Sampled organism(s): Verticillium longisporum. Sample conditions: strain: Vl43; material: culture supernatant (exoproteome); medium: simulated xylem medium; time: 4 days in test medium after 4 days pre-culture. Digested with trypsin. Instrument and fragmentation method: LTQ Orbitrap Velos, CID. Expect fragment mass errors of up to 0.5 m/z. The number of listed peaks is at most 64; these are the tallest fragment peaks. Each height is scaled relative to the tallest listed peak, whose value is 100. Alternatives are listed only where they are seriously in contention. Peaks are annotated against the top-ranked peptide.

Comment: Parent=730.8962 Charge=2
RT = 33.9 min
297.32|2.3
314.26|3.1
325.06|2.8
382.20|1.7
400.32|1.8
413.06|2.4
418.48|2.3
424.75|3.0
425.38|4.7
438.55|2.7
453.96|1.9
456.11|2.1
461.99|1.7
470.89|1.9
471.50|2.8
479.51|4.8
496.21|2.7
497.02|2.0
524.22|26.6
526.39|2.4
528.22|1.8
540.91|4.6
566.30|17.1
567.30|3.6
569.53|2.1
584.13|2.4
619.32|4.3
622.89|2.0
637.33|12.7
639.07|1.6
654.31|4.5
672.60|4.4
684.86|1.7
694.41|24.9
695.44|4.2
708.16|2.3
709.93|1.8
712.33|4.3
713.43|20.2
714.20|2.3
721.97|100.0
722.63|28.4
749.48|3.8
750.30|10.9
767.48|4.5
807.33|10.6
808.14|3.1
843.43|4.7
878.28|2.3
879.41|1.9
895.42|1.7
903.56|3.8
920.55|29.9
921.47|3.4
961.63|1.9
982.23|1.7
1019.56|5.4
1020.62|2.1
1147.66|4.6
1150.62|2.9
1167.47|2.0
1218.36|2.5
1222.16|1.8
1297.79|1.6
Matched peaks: 566.30 = y5, 694.41 = y6, 807.33 = y7, 920.55 = y8, 1019.56 = y9, 1147.66 = y10, 314.26 = b3, 654.31 = b6, 767.48 = b7, 903.56 = y8-NH3, 524.22 = b5-NH3, 637.33 = b6-NH3, 749.48 = b7-H2O, 750.30 = b7-NH3, 1150.62 = b11-NH3, 721.97 = p-H2O++, 722.63 = p-NH3++, 567.30 = y5 isotope, 695.44 = y6 isotope, 808.14 = y7 isotope, 921.47 = y8 isotope, 1020.62 = y9 isotope
Candidate: QNAQVLIQSNAFK
Reliability: 99%
Elemental formula: C64H105N19O20 | Calculated mass: 1459.7783 Da | Mass error: -0.3 ppm | Share of listed intensity explained: 71% | Bond coverage: 6 of 12 | Protein: Pectate lyase A like protein (HYQ45_011262, A0A8I2ZH77) | Residues: 252-264 | Protein's organism: Verticillium longisporum | Neutral mass: 1459.778 Da